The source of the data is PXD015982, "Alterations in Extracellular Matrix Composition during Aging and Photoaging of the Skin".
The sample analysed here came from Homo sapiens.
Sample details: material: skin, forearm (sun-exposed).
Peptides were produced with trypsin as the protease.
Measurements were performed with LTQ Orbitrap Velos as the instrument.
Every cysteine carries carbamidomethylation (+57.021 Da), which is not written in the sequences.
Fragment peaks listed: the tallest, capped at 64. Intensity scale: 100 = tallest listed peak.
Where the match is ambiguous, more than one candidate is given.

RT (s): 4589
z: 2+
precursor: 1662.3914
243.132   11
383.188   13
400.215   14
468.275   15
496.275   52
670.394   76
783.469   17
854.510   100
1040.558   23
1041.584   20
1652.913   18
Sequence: QLTGLLWNLSSTDELKEELIADALPVLADR (60%)
Measured neutral mass: 3322.768 Da
Peak assignments: int EL 243.132, b4-NH3 383.188, b4 400.215, b5-NH3 496.275, y6 670.394, y7 783.469, y8 854.510, y10 1040.558, y15 1652.913